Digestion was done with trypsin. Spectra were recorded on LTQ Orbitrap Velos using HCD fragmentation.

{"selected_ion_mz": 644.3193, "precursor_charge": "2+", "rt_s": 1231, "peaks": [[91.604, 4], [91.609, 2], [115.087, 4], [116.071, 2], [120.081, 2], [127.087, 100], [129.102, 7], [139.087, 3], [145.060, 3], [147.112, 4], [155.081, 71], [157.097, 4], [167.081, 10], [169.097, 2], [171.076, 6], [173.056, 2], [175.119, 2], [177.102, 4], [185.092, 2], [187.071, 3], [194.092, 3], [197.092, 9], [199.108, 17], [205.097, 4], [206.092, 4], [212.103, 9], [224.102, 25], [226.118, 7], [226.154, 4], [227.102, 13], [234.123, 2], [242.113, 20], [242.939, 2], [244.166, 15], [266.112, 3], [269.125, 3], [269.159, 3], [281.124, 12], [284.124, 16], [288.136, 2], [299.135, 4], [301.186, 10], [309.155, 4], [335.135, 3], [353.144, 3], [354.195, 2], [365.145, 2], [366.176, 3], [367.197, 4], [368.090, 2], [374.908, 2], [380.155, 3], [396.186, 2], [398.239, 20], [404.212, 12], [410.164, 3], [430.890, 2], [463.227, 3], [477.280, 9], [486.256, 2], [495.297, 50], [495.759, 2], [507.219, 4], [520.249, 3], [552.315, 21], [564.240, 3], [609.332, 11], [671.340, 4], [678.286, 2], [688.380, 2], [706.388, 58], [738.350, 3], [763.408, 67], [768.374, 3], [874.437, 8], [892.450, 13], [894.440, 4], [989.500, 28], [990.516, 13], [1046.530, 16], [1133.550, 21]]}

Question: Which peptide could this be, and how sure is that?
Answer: GPSGPQ(deam)GPGGPPGPK [99%]

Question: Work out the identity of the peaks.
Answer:
127.087 → a2
129.102 → y1-H2O
145.060 → internal SG
147.112 → y1
155.081 → b2
157.097 → internal PS-CO
167.081 → internal PS-H2O
185.092 → internal PS
187.071 → internal Q(deam)G
199.108 → internal PQ(deam)-CO
212.103 → internal GPG
224.102 → b3-H2O
226.154 → y2-H2O
227.102 → internal PQ(deam)
242.113 → b3
244.166 → y2
269.125 → internal GPGG
281.124 → b4-H2O
284.124 → internal GPQ(deam)
299.135 → b4
301.186 → y3
309.155 → internal PGGP
396.186 → b5
398.239 → y4
463.227 → internal PGGPPG
495.297 → y5
507.219 → b6-H2O
552.315 → y6
564.240 → b7-H2O
609.332 → y7
706.388 → y8
763.408 → y9
892.450 → y10
989.500 → y11
1046.530 → y12
1133.550 → y13

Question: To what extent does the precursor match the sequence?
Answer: From the calculated m/z, 644.3200, an error of -1.1 ppm follows.

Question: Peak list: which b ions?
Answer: b2, b3, b4 and b5.

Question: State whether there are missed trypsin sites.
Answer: Missed sites: 0.